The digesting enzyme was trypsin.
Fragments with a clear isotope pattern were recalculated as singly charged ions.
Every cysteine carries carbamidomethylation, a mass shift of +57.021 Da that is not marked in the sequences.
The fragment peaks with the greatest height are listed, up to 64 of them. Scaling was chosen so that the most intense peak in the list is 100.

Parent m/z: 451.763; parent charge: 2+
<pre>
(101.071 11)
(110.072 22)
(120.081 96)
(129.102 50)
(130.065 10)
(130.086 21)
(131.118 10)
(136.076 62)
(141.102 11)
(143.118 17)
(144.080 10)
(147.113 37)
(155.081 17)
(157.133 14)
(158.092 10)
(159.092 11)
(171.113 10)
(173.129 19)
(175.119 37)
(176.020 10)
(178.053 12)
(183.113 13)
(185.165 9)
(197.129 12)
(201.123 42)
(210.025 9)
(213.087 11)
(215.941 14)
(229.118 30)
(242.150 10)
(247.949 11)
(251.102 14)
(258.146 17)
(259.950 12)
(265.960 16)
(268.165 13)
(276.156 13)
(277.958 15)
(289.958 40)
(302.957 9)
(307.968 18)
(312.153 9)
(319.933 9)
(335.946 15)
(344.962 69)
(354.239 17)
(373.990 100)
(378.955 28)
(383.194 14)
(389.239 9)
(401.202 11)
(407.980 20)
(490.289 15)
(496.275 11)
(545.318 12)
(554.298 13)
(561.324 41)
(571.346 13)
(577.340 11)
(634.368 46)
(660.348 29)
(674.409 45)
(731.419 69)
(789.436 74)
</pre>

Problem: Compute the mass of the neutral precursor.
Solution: (m/z − 1.00728) × 2 = 901.511 Da.

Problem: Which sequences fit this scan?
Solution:
#1 IDIATIEK, probability 99%

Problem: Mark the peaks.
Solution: 129.102 y1-H2O, 130.086 y1-NH3, 147.113 y1, 201.123 a2, 229.118 b2, 258.146 y2-H2O, 276.156 y2, 389.239 y3, 401.202 DIAT internal, 490.289 y4, 496.275 b5-H2O, 561.324 y5, 674.409 y6, 789.436 y7